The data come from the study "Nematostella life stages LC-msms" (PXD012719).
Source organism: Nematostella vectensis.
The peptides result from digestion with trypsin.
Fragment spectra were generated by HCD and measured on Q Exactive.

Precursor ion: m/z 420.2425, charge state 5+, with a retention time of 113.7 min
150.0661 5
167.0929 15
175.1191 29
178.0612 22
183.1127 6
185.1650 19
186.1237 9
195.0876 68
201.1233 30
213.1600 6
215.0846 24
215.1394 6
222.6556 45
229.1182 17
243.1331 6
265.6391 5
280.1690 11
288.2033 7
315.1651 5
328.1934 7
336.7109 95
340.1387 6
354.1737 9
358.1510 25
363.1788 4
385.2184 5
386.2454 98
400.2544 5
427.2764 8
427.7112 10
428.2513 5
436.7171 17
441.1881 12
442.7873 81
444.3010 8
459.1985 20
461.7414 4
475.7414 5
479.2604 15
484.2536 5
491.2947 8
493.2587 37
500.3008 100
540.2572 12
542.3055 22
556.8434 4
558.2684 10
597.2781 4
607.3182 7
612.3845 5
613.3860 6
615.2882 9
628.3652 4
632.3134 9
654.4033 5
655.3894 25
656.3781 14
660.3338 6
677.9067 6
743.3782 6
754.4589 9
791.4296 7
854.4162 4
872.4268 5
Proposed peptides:
* GHYTVGKEIIDLVLDRIR - about even, 50%
* GHYTVGKELIDLVLDRIR - about even, 50%
Leucine and isoleucine cannot be told apart here.
Observed mass: 2096.176 Da
Identified fragments (first sequence): y1 at 175.1191; y2 at 288.2033; y3 at 444.3010; y3++ at 222.6556; y4++ at 280.1690; y5++ at 336.7109; y6++ at 386.2454; y7++ at 442.7873; y8++ at 500.3008; y9++ at 556.8434; y10++ at 613.3860; y11++ at 677.9067; b2 at 195.0876; b3 at 358.1510; b4 at 459.1985; b5 at 558.2684; b6 at 615.2882; b7 at 743.3782; b8 at 872.4268; b8++ at 436.7171; b9++ at 493.2587; b11++ at 607.3182; y3-NH3 at 427.2764; y4-NH3 at 542.3055; y5-H2O at 654.4033; y5-NH3 at 655.3894; y6-NH3 at 754.4589; y8-H2O++ at 491.2947; b3-H2O at 340.1387; b4-H2O at 441.1881; b5-H2O at 540.2572; b6-H2O at 597.2781; b8-H2O at 854.4162; b8-H2O++ at 427.7112; b9-H2O++ at 484.2536; a2 at 167.0929; TV-H2O internal at 183.1127; LV-CO internal at 185.1650; GK internal at 186.1237; TV internal at 201.1233; LV internal at 213.1600; EI-CO internal at 215.1394; ID internal at 229.1182; EI internal at 243.1331; GKE internal at 315.1651; LDR internal at 385.2184; GKEI internal at 428.2513